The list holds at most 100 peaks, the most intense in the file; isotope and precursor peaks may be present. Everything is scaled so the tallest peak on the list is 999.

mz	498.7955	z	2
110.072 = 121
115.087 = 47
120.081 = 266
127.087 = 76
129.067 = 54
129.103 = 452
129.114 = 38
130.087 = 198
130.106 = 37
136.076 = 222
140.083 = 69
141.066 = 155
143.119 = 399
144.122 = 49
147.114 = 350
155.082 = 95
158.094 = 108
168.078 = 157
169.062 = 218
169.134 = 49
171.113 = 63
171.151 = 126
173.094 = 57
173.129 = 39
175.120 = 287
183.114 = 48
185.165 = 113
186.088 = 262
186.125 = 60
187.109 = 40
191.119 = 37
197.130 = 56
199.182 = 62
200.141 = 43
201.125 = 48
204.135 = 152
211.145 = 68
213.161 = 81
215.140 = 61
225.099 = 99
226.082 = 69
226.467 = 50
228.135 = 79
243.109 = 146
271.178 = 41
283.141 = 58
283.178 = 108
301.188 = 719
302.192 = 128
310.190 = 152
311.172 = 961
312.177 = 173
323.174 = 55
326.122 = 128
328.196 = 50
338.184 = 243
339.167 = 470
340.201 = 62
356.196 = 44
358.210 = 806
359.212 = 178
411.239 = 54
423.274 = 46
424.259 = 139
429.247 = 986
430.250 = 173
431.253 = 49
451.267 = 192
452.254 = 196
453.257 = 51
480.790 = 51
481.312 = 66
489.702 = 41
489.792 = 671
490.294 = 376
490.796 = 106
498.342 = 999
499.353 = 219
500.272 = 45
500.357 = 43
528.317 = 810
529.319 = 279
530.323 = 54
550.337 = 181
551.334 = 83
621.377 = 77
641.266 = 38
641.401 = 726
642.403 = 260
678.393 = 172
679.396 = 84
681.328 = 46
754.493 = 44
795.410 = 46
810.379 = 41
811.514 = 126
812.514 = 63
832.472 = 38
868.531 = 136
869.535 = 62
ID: QGGIIVAGPGK [0.99]
Modifications: none; Theoretical neutral mass: 995.5764 Da; Error: +0.1 ppm; Matched intensity: 69%; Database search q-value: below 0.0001; Precursor neutral mass: 995.576 Da
Peak identities: 429.247: y5, 528.317: y6, 358.210: y4, 641.401: y7, 301.188: y3, 489.792: precursor-H2O++, 339.167: b4-NH3, 129.103: y1-H2O, 143.119: GI-CO internal, 490.294: precursor-H2O++ M+1, 147.114: y1, 529.319: y6 M+1, 186.088: b2, 642.403: y7 M+1, 338.184: b4-H2O, 169.062: b2-NH3, 130.087: y1-NH3, 452.254: b5-NH3, 451.267: b5-H2O, 550.337: b6-H2O, 359.212: y4 M+1, 430.250: y5 M+1, 678.393: b8-H2O, 168.078: b2-H2O, 204.135: y2, 243.109: b3, 868.531: y10, 302.192: y3 M+1, 811.514: y9, 185.165: IV-CO internal, 158.094: a2, 283.178: y3-H2O, 490.796: precursor-H2O++ M+2, 225.099: b3-H2O, 155.082: GP internal, 679.396: b8-H2O M+1, 213.161: IV internal, 228.135: GGI internal, 621.377: b7-H2O, 127.087: GP-CO internal, 226.082: b3-NH3, 171.113: GI internal, 812.514: y9 M+1, 340.201: y4-H2O, 869.535: y10 M+1, 186.125: y2-H2O, 283.141: AGPG internal, 530.323: y6 M+2, 129.067: AG internal, 453.257: b5-NH3 M+1, 144.122: GI-CO internal M+1, 431.253: y5 M+2, 356.196: b4, 754.493: y8, 187.109: y2-NH3, 832.472: b10-H2O, 130.106: y1-H2O M+1

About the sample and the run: Peptides were produced with trypsin as the protease. Fragmentation was done with HCD.